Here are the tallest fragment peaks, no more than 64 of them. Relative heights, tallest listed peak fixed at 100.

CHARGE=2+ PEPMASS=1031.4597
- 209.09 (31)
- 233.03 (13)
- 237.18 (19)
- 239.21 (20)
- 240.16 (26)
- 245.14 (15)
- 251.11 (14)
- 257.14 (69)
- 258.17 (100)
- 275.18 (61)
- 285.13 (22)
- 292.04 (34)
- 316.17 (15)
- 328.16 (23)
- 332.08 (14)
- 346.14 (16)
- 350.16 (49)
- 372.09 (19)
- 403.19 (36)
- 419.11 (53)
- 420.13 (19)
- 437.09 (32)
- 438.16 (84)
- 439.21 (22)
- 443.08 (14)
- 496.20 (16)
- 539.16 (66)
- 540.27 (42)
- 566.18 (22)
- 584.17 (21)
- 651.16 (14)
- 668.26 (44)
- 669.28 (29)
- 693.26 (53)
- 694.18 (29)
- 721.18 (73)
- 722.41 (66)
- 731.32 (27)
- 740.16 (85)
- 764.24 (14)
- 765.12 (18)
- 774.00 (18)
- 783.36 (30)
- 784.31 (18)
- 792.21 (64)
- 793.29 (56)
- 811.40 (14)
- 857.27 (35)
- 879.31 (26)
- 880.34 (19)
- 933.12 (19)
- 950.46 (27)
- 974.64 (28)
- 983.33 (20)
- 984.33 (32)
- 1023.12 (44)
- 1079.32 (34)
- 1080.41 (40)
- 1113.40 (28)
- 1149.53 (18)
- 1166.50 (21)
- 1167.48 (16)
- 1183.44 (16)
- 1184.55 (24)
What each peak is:
275.18: y2
438.16: y3
539.16: y4
668.26: y5
783.36: y6
983.33: y8
1183.44: y10
740.16: y13(2+)
857.27: y15(2+)
350.16: b3
437.09: b4
584.17: b5
721.18: b6
792.21: b7
879.31: b8
950.46: b9
1079.32: b10
1166.50: b11
257.14: y2-H2O
651.16: y5-NH3
332.08: b3-H2O
419.11: b4-H2O
566.18: b5-H2O
693.26: a6
764.24: a7
439.21: y3+i
784.31: y6+i
880.34: b8+i
1167.48: b11+i
Call: DAYSFHASAESLDETYQK (high, 99%)
Backbone bonds with an ion: 14 of 17; Protein match: Proline--tRNA ligase (proS, O31755); Species: Bacillus subtilis; Measured neutral mass: 2060.905 Da

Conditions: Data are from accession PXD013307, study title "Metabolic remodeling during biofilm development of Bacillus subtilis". The sample was obtained from Bacillus subtilis subsp. subtilis NCIB 3610 = ATCC 6051 = DSM 10. Sample conditions: strain: NCIB 3610; material: pellicle biofilm cells; time: 32 h. The digestion used trypsin. Fragmented by HCD. MS2 resolution: low (0.5 m/z tolerance).